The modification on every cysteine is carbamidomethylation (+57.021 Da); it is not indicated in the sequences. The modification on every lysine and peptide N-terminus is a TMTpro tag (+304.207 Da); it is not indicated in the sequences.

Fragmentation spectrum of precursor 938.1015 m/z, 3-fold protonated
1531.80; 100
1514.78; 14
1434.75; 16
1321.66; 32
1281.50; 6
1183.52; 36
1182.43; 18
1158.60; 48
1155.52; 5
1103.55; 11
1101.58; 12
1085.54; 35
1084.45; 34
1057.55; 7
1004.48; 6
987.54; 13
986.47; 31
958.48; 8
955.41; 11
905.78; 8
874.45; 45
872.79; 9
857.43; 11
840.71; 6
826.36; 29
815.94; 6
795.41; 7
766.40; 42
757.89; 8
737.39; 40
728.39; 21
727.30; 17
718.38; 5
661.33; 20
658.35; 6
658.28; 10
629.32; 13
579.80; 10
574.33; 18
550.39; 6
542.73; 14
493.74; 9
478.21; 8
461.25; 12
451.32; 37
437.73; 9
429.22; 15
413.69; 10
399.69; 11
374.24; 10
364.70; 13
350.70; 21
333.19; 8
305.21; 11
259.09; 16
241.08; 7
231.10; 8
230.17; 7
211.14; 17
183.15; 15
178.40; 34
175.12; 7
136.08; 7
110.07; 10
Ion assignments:
| m/z | ion |
|---|---|
| 175.12 | y1+ +R |
| 333.19 | y3+ +TG |
| 461.25 | y4+ +Q |
| 574.33 | y5+ +L |
| 737.39 | y6+ +Y |
| 874.45 | y7+ +H |
| 437.73 | y7++ |
| 987.54 | y8+ +L |
| 1101.58 | y9+ +N |
| 1158.60 | y10+ +G |
| 579.80 | y10++ |
| 1321.66 | y11+ +Y |
| 661.33 | y11++ |
| 1434.75 | y12+ +L |
| 1531.80 | y13+ +P |
| 766.40 | y13++ |
| 815.94 | y14++ +V |
| 658.28 | b3+ +S[+79.9663]GE |
| 1182.43 | b7+ |
| 1281.50 | b8+ +V |
| 857.43 | y7-NH3+ |
| 429.22 | y7-NH3++ |
| 1514.78 | y13-NH3+ |
| 757.89 | y13-NH3++ |
| 727.30 | b4-H3PO4+ |
| 826.36 | b5-H3PO4+ |
| 955.41 | b6-H3PO4+ |
| 1084.45 | b7-H3PO4+ |
| 1183.52 | b8-H3PO4+ |
| 183.15 | internal PL-CO |
| 211.14 | internal PL |
| 231.10 | internal EE-CO |
| 241.08 | internal EE-H2O |
| 259.09 | internal EE |
| 658.35 | internal PLYGNL |
| 110.07 | H immonium |
| 136.08 | Y immonium |
| 305.21 | intact tag |
Matches: {"S[+79.9663]GES[+79.9663]VEEVPLYGNLHYLQTGR": "99%"}
Modified residues: phosphorylation on S1 and phosphorylation on S4
Calculated monoisotopic mass: 2811.2842 Da
Mass error: -0.6 ppm
Share of listed intensity explained: 68%
Source protein: Signaling threshold-regulating transmembrane adapter 1 (SIT1, Q9Y3P8)
Position in protein: 80-100
Species: Homo sapiens
Precursor neutral mass: 2811.283 Da
Order not shown by the fragments: S1-E3, S4-E7, T19-G20

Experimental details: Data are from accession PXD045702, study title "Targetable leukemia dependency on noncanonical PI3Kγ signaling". The sample was obtained from Homo sapiens. Experimental condition: extract: phosphopeptide enrichment (Fe-NTA). Protease for the digest: trypsin. Note that the data were acquired on Orbitrap Fusion Lumos with HCD fragmentation.